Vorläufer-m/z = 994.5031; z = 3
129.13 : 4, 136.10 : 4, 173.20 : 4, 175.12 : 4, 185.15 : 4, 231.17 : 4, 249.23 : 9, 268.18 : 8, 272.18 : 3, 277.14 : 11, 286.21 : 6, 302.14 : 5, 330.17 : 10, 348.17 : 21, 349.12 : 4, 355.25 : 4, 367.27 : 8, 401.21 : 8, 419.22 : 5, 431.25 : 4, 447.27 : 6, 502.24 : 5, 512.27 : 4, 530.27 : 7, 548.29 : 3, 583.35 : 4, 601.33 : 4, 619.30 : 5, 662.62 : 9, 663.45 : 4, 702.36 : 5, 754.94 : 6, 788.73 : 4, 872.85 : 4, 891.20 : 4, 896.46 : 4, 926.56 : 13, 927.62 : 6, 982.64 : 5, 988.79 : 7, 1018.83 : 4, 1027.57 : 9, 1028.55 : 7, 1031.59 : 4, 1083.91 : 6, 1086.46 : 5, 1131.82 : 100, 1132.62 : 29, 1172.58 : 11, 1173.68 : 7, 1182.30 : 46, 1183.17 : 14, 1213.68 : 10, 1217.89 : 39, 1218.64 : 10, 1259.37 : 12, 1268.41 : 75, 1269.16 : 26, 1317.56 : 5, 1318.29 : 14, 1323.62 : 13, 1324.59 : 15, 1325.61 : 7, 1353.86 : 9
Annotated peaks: 175.12 is y1 +R; 431.25 is y3 +KQ; 926.56 is y8; 1027.57 is y9 +T; 1213.68 is y11 +SV; 1131.82 is y20 2+; 1182.30 is y21 2+ +T; 1217.89 is y22 2+ +A; 1268.41 is y23 2+ +T; 277.14 is b2 +EF; 348.17 is b3 +A; 447.27 is b4 +V; 548.29 is b5 +T; 619.30 is b6 +A; 1324.59 is b12; 286.21 is y2-NH3; 1259.37 is y23-H2O 2+; 330.17 is b3-H2O; 530.27 is b5-H2O; 601.33 is b6-H2O; 702.36 is b7-H2O; 249.23 is a2; 419.22 is a4; 136.10 is imm(Y); 927.62 is y8 isotope; 1325.61 is b12 isotope
Best candidate: EFAVTATPEQYSLCEVSVTPEGVIKQR
Assignment confidence: 99%
PTMs: none
Formula: C131H209N33O44S
Bonds covered: 12 of 26
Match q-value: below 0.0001
Protein: Rap guanine nucleotide exchange factor 2 (Rapgef2, Q8CHG7)
Residues: 640-666
Neutral mass: 2980.487 Da
Residues whose order the peaks leave open: E1-F2, P8-S12, L13-V16, S17-V18, P20-I24, K25-Q26

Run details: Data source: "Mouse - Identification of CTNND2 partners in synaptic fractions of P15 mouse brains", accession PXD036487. The sample under study is from Mus musculus. Conditions of this sample: strain: Swiss; material: brain synaptic membrane fraction; time: postnatal day 15. Proteins were subjected to digestion with trypsin. Mass spectrometer Orbitrap Fusion, fragmentation HCD. MS2 resolution: low (0.5 m/z tolerance).